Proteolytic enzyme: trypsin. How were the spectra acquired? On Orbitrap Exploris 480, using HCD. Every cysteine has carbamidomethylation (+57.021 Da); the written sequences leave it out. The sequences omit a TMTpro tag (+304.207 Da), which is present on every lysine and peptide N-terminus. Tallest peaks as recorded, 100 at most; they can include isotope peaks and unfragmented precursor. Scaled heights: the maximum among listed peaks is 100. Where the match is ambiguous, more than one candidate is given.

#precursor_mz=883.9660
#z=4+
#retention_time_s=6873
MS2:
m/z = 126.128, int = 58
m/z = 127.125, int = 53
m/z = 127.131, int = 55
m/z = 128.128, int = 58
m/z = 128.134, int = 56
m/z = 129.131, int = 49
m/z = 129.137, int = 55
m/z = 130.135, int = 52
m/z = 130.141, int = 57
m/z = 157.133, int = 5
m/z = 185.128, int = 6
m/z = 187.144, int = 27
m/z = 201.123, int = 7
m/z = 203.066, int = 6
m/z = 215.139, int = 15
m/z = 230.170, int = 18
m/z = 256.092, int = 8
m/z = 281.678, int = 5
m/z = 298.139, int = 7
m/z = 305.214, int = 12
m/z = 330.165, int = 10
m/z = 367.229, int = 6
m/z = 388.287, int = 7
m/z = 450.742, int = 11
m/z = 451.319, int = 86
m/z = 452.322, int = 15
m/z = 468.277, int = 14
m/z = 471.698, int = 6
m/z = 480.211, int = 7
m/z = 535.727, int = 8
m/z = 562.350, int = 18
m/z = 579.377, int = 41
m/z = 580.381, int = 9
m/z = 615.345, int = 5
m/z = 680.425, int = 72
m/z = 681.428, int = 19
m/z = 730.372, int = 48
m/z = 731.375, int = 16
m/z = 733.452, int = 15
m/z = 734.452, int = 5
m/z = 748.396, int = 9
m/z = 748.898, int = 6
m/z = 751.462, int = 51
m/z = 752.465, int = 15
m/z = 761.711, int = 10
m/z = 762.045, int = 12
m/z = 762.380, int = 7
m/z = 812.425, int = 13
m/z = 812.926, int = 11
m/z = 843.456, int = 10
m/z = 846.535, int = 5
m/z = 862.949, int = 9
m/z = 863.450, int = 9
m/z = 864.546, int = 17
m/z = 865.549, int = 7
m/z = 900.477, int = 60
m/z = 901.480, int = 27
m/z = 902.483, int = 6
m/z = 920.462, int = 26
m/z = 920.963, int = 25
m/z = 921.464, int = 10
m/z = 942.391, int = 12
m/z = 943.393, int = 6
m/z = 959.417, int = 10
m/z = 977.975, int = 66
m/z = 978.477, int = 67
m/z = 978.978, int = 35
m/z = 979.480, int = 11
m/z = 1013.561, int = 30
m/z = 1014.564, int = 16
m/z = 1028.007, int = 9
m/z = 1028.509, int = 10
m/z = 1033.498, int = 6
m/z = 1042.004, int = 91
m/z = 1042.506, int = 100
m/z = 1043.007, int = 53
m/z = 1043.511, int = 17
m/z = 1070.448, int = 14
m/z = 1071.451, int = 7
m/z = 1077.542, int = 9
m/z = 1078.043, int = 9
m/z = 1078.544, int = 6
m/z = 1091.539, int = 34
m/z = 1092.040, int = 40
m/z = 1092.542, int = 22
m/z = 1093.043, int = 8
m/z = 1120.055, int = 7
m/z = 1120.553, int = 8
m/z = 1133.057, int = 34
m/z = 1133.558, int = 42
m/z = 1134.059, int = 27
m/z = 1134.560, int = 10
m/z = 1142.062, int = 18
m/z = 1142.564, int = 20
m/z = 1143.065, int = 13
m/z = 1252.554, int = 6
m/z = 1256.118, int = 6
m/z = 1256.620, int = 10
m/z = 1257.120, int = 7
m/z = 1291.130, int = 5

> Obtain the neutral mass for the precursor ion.
3531.835 Da. Working: subtract the proton mass 1.00728 from the m/z, then multiply by 4.

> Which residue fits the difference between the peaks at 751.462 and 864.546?
Gap of 113.084 observed, consistent with residue mass 113.084 for leucine or isoleucine (L/I).

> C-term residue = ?
Lysine, K.

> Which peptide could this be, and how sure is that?
YFDLGLPNRDQTDDQVTIDSALATQK
Conf.: firm

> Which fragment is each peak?
reporter ion = 126.128 | reporter ion = 127.125 | reporter ion = 127.131 | reporter ion = 128.128 | reporter ion = 128.134 | reporter ion = 129.131 | reporter ion = 129.137 | reporter ion = 130.135 | reporter ion = 130.141 | internal AL-CO = 157.133 | internal AL = 185.128 | internal TI-CO = 187.144 | internal VT = 201.123 | internal DS = 203.066 | internal TI = 215.139 | y2-NH3^2 = 281.678 | cleaved tag = 305.214 | internal TID = 330.165 | y4-H2O^2 = 367.229 | y1 = 451.319 | y1 isotope = 452.322 | b1 = 468.277 | y2-NH3 = 562.350 | y2 = 579.377 | y2 isotope = 580.381 | b2 = 615.345 | y3 = 680.425 | y3 isotope = 681.428 | b3 = 730.372 | b3 isotope = 731.375 | y4-H2O = 733.452 | y4-H2O isotope = 734.452 | b10^2 = 748.396 | b10^2 isotope = 748.898 | y4 = 751.462 | y4 isotope = 752.465 | b11^2 = 812.425 | b11^2 isotope = 812.926 | b4 = 843.456 | y5-H2O = 846.535 | b12^2 = 862.949 | b12^2 isotope = 863.450 | y5 = 864.546 | y5 isotope = 865.549 | b5 = 900.477 | b5 isotope = 901.480 | b5 2nd isotope = 902.483 | b13^2 = 920.462 | b13^2 isotope = 920.963 | b13^2 2nd isotope = 921.464 | b14^2 = 977.975 | b14^2 isotope = 978.477 | b14^2 2nd isotope = 978.978 | b14^2 3rd isotope = 979.480 | b6 = 1013.561 | b6 isotope = 1014.564 | b15-NH3^2 = 1033.498 | b15^2 = 1042.004 | b15^2 isotope = 1042.506 | b15^2 2nd isotope = 1043.007 | b15^2 3rd isotope = 1043.511 | b16^2 = 1091.539 | b16^2 isotope = 1092.040 | b16^2 2nd isotope = 1092.542 | b16^2 3rd isotope = 1093.043 | b17-H2O^2 = 1133.057 | b17-H2O^2 isotope = 1133.558 | b17-H2O^2 2nd isotope = 1134.059 | b17-H2O^2 3rd isotope = 1134.560 | b17^2 = 1142.062 | b17^2 isotope = 1142.564 | b17^2 2nd isotope = 1143.065 | b19^2 = 1256.118 | b19^2 isotope = 1256.620 | b19^2 2nd isotope = 1257.120

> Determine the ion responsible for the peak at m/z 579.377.
m/z 579.377, ion y2, the last 2 residues (QK), charge 1+.

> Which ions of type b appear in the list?
b1, b2, b3, b4, b5, b6, b10, b11, b12, b13, b14, b15, b16, b17 and b19.

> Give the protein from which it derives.
Isocitrate dehydrogenase [NADP], mitochondrial (IDH2, P48735), residues 81 to 106.